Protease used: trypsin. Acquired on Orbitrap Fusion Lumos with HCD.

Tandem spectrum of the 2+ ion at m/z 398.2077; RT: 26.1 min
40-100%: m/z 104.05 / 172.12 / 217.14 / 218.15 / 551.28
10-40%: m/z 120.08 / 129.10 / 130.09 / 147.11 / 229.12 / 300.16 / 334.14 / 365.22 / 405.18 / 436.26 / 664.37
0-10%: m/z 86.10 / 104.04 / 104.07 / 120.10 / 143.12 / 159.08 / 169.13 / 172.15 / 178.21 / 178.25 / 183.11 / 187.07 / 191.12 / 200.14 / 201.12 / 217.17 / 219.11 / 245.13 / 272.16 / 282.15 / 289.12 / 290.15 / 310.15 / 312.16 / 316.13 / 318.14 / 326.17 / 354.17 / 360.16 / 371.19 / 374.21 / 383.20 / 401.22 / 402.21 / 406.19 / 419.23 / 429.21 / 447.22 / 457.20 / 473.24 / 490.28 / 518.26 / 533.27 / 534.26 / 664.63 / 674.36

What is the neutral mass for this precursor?
The calculation (m/z − 1.00728) × 2 returns 794.401 Da.

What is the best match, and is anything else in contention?
MLDAFAK
P(correct): 0.99
Alternatives: none in contention

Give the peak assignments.
86.10 = imm L/I, 104.05 = imm M, 120.08 = imm F, 129.10 = y1-H2O, 130.09 = y1-NH3, 147.11 = y1, 159.08 = int(DA-CO), 187.07 = int(DA), 191.12 = int(AF-CO), 200.14 = y2-H2O, 201.12 = y2-NH3, 217.14 = a2, 218.15 = y2, 219.11 = int(AF), 229.12 = int(LD), 245.13 = b2, 290.15 = int(AFA), 300.16 = int(LDA), 334.14 = int(DAF), 360.16 = b3, 365.22 = y3, 405.18 = int(DAFA), 419.23 = y4-NH3, 436.26 = y4, 447.22 = int(LDAF), 533.27 = y5-H2O, 534.26 = y5-NH3, 551.28 = y5, 664.37 = y6

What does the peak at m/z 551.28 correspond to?
mz=551.28; ion=y5; description=the last 5 residues (DAFAK), charge 1+

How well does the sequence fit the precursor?
The calculated m/z equals 398.2071; accordingly, the error equals +1.5 ppm.